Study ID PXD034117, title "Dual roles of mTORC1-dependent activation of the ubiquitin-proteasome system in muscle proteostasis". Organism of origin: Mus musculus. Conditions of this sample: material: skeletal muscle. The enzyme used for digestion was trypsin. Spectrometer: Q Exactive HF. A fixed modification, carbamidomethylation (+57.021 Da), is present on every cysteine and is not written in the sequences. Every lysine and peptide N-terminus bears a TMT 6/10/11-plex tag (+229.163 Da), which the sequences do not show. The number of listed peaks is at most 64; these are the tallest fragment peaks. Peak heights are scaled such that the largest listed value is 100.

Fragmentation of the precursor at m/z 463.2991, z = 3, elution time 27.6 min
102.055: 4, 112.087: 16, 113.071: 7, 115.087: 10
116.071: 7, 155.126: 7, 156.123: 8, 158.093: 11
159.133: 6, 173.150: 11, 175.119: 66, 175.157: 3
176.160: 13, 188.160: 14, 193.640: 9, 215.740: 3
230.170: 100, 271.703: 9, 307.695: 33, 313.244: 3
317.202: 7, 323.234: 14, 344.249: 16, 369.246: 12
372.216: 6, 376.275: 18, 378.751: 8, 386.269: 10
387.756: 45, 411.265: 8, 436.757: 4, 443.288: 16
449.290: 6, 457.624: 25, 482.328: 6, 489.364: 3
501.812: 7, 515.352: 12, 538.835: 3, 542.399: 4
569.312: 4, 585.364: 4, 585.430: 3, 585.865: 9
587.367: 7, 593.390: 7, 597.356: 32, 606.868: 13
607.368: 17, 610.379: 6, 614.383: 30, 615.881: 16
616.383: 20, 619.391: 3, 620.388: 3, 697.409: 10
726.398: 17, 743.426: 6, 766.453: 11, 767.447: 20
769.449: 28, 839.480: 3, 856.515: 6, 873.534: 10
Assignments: y1 +R at 175.12, y3²⁺ +LK at 323.23, y4²⁺ +E at 387.76, y6²⁺ +LD at 501.81, b1 +R at 386.27, b1²⁺ at 193.64, b3 +LD at 614.38, b3²⁺ at 307.70, b4 +E at 743.43, b4²⁺ at 372.22, b5 +L at 856.52, y1-NH3 at 158.09, y2-NH3 at 515.35, y4-H2O²⁺ at 378.75, y5-NH3²⁺ at 436.76, b2-NH3 at 482.33, b3-NH3 at 597.36, b4-NH3 at 726.40, b5-NH3 at 839.48, parent-NH3³⁺ at 457.62, E immonium at 102.06, R-NH3 immonium at 112.09, tag ion at 230.17
Call: RLDELKR
How sure: 99%
Alternative assignments: -
Modifications: only the fixed ones | Elemental formula: C55[13C]8H112N16[15N]2O16 | Theoretical neutral mass: 1386.8713 Da | Mass error: +3.0 ppm | Bonds covered: 5 of 6 | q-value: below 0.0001 | Order not fixed by the main ion series: L2-D3